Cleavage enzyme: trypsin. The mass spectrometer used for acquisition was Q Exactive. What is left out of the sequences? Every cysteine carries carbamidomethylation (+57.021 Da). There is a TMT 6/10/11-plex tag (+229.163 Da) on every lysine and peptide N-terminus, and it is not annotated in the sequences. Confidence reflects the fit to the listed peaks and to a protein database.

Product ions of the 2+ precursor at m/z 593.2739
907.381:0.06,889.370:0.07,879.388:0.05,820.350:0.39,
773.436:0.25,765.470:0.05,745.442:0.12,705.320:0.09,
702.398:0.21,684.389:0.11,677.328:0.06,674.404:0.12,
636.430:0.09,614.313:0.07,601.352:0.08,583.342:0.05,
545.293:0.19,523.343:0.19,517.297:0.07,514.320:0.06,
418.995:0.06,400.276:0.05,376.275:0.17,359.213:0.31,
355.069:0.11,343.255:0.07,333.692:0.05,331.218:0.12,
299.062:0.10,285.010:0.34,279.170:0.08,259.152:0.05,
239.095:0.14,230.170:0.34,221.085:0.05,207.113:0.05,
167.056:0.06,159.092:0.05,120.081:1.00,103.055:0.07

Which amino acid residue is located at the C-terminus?
Leucine or isoleucine, symbol L/I.

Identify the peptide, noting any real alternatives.
EWCDSFL
Probability correct: 0.99

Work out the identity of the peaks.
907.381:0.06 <b5>,889.370:0.07 <b5-H2O>,879.388:0.05 <a5>,820.350:0.39 <b4>,
773.436:0.25 <?>,765.470:0.05 <?>,745.442:0.12 <?>,705.320:0.09 <b3>,
702.398:0.21 <?>,684.389:0.11 <?>,677.328:0.06 <a3>,674.404:0.12 <?>,
636.430:0.09 <?>,614.313:0.07 <?>,601.352:0.08 <?>,583.342:0.05 <?>,
545.293:0.19 <b2>,523.343:0.19 <?>,517.297:0.07 <a2>,514.320:0.06 <?>,
418.995:0.06 <?>,400.276:0.05 <?>,376.275:0.17 <?>,359.213:0.31 <b1>,
355.069:0.11 <?>,343.255:0.07 <?>,333.692:0.05 <?>,331.218:0.12 <a1>,
299.062:0.10 <?>,285.010:0.34 <?>,279.170:0.08 <y2>,259.152:0.05 <?>,
239.095:0.14 <?>,230.170:0.34 <whole tag>,221.085:0.05 <?>,207.113:0.05 <?>,
167.056:0.06 <?>,159.092:0.05 <Imm-W>,120.081:1.00 <Imm-F>,103.055:0.07 <?>

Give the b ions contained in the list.
b1, b2, b3, b4 and b5.

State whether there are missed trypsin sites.
No.